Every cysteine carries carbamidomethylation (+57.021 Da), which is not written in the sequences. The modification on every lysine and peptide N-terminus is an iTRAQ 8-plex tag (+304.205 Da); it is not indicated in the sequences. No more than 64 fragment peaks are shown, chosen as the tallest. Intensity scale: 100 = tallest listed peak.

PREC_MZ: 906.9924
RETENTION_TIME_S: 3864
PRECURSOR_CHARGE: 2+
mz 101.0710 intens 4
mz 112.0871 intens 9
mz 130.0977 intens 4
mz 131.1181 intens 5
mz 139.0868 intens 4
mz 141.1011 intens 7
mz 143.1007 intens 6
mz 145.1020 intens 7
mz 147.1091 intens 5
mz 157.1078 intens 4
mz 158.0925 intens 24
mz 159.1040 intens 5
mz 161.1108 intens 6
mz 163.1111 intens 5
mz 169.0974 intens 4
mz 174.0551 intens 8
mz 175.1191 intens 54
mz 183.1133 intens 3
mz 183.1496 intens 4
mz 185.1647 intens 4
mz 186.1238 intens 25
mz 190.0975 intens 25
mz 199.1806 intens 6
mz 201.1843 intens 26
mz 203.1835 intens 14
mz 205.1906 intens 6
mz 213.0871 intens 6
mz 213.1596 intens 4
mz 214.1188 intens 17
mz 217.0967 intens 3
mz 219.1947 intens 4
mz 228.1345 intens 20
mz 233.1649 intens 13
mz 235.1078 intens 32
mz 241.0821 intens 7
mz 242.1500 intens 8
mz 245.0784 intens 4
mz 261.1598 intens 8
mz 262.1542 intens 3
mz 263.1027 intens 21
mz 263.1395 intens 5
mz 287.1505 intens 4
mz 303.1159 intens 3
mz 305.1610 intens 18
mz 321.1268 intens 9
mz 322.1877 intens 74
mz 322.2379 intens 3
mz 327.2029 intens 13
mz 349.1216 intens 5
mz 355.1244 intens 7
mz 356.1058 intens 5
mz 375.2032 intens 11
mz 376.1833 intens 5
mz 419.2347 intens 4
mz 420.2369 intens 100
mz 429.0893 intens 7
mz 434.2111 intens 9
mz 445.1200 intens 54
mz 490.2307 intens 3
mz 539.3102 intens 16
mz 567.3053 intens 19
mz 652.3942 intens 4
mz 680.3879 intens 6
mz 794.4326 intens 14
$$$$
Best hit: DFINVILQEDFR (99%)
PTMs: only the fixed ones; Monoisotopic mass: 1811.9725 Da; Mass error: -1.2 ppm; Bonds covered: 6 of 11
Labelled peaks:
101.0710	immonium Q
112.0871	immonium R-NH3
157.1078	y(1)-H2O+
158.0925	y(1)-NH3+
175.1191	y(1)+
305.1610	y(2)-NH3+
322.1877	y(2)+
327.2029	int INV
375.2032	int FIN
420.2369	b(1)+
539.3102	a(2)+
567.3053	b(2)+
652.3942	a(3)+
680.3879	b(3)+
794.4326	b(4)+

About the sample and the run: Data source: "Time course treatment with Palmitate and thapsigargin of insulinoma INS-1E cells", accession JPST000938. Taxon: Rattus rattus. Conditions of this sample: material: INS-1E insulinoma cells; strain: INS-1E. Protease for the digest: trypsin. Spectra from LTQ Orbitrap Velos, fragmentation method HCD.